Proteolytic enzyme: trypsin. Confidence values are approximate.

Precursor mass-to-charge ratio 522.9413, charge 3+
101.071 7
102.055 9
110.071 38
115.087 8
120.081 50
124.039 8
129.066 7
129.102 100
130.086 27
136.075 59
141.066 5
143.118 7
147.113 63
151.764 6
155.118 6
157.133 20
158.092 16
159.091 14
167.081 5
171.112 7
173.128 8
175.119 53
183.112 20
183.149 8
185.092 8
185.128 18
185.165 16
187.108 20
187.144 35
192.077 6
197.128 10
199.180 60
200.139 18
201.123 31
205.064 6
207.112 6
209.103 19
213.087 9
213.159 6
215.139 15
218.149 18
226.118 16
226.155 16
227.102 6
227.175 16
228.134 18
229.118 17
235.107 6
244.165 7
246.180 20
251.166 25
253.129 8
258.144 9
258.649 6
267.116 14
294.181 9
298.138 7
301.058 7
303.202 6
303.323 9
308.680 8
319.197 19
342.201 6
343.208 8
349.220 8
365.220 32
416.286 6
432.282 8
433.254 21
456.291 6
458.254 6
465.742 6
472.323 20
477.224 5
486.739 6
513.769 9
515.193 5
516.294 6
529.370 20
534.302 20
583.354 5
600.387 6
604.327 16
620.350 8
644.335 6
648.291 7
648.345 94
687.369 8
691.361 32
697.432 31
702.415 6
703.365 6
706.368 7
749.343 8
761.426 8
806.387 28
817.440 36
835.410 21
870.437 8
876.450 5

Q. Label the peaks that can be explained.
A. y1-H2O+ (129.102), y1-NH3+ (130.086), imm Y (136.075), y1+ (147.113), y2-H2O+ (200.139), y2-NH3+ (201.123), y2+ (218.149), b4-H2O++ (258.649), y3+ (319.197), y4+ (432.282), b3+ (433.254), b4-H2O+ (516.294), b4+ (534.302), y6+ (604.327), a5+ (620.350), b5+ (648.345), y7+ (691.361), b6+ (761.426), y8+ (806.387), b7+ (876.450)

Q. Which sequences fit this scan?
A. RYITNLDSGDITAK 99%

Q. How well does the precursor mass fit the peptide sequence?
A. Calculation gives m/z 522.9423, hence an error of -1.8 ppm.